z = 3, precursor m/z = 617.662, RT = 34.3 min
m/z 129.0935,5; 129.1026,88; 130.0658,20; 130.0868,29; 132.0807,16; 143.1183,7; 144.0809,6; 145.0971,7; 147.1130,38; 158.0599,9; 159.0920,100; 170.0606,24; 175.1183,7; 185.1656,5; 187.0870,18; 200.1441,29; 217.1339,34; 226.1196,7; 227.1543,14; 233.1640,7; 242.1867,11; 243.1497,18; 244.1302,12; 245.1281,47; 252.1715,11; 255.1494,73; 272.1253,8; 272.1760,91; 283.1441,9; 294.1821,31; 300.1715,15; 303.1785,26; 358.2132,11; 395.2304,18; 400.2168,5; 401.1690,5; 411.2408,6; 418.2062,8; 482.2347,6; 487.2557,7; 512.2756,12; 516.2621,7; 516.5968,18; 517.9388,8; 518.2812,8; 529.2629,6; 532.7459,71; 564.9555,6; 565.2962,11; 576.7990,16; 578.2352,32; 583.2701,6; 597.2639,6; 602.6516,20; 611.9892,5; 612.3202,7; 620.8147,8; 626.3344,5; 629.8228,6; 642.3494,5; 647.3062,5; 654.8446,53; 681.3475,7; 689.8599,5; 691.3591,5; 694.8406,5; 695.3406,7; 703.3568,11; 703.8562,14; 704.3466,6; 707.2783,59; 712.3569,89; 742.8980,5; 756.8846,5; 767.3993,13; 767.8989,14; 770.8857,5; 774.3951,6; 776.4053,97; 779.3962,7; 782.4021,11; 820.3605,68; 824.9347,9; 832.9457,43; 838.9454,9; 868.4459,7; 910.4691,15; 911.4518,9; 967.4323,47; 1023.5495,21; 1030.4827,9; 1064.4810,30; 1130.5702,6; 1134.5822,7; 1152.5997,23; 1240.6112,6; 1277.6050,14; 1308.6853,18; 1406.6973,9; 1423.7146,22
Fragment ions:
* 129.1026 = y1-H2O
* 130.0868 = y1-NH3
* 147.1130 = y1
* 159.0920 = immonium W
* 242.1867 = LK internal
* 244.1302 = KD internal
* 272.1253 = DGV internal
* 272.1760 = a2
* 294.1821 = y2
* 300.1715 = b2
* 395.2304 = y3
* 400.2168 = KDGV internal
* 401.1690 = DGVE internal
* 411.2408 = b3-NH3
* 512.2756 = y8^2
* 517.9388 = y13^3
* 576.7990 = y9^2
* 611.9892 = parent-NH3^3
* 612.3202 = parent-NH3^3+i
* 626.3344 = y10^2
* 654.8446 = y11^2
* 703.3568 = y12-H2O^2
* 703.8562 = y12-H2O^2+i
* 712.3569 = y12^2
* 767.3993 = y13-H2O^2
* 767.8989 = y13-NH3^2
* 770.8857 = b13-NH3^2
* 776.4053 = y13^2
* 779.3962 = b13^2
* 832.9457 = y14^2
* 910.4691 = y7
* 1023.5495 = y8
* 1134.5822 = y9-H2O
* 1152.5997 = y9
* 1308.6853 = y11
* 1423.7146 = y12
Ranked matches: {"WLKDGVELTREETFK": 0.99}
Monoisotopic mass: 1849.9574 Da | Share of listed intensity explained: 49% | Bond coverage: 11 of 14 | Precursor neutral mass: 1849.964 Da | Order not fixed by the main ion series: T9-E12

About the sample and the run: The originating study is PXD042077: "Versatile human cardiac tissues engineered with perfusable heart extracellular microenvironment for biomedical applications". In terms of species, the sample is from Sus scrofa domesticus. Sample conditions: material: decellularized heart extracellular matrix hydrogel. Proteolytic enzyme: trypsin. Measured on Q Exactive HF (HCD).